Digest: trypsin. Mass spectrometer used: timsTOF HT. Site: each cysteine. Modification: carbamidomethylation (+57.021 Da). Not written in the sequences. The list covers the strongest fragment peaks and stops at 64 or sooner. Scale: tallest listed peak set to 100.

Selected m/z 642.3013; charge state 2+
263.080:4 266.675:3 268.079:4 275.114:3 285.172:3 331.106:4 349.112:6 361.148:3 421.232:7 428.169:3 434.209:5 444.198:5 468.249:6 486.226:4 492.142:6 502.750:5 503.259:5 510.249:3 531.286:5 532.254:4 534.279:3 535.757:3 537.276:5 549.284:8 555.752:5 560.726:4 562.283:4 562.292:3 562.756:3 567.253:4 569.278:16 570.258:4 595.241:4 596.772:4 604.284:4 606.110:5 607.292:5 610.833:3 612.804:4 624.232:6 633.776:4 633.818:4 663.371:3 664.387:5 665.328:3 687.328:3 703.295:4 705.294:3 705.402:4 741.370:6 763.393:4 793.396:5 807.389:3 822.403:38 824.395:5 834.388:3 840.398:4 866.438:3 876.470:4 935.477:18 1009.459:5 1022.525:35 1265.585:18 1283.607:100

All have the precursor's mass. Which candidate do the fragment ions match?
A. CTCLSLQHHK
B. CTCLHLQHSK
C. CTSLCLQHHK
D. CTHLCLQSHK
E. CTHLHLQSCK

Option C, CTSLCLQHHK. b and y ions that find a matching peak: 4 for A, 2 for B, 8 for C, 2 for D and 2 for E.

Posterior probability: 99%
Identified fragments:
421.232 → y3
549.284 → y4
822.403 → y6
935.477 → y7
468.249 → y7^2+
1022.525 → y8
562.292 → y9^2+
349.112 → b3
532.254 → y4-17
502.750 → y8-18^2+
503.259 → y8-17^2+
331.106 → b3-18
444.198 → b4-18
560.726 → b9-17^2+
1283.607 → precursor